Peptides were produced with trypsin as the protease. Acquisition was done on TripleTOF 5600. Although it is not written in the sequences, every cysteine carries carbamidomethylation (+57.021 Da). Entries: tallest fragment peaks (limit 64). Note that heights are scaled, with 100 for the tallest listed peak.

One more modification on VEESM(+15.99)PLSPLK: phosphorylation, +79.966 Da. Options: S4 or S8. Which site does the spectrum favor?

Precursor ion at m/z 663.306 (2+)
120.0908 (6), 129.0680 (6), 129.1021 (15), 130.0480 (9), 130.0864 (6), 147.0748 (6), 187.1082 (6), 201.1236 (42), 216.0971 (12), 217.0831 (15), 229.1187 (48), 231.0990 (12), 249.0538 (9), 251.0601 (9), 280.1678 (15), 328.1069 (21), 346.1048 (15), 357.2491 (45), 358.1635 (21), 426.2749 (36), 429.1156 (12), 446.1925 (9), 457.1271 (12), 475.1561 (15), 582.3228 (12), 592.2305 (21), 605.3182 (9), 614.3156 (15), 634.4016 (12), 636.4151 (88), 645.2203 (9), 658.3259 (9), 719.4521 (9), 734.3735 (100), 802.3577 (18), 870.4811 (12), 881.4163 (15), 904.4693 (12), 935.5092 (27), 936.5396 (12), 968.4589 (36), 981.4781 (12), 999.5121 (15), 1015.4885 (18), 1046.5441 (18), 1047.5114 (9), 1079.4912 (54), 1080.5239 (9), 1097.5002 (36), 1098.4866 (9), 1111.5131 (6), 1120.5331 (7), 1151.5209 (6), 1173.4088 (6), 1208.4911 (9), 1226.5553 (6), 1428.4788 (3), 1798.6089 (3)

Evidence: b5 at 592.2305, y6 at 734.3735 and b7 at 802.3577. Fits S8. Does not fit S4. The peptide is VEESM(+15.99)PLS(+79.97)PLK, with the modification on S8.

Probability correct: 99%
Peak assignments: 357.2491 y3; 734.3735 y6; 881.4163 y7; 968.4589 y8; 1097.5002 y9; 1226.5553 y10; 229.1187 b2; 358.1635 b3; 592.2305 b5; 802.3577 b7; 129.1021 y1-H2O; 130.0864 y1-NH3; 426.2749 y4-H3PO4; 636.4151 y6-H3PO4; 870.4811 y8-H3PO4; 999.5121 y9-H3PO4; 1079.4912 y9-H2O; 201.1236 a2; 614.3156 parent-H3PO4^2+; 217.0831 int ES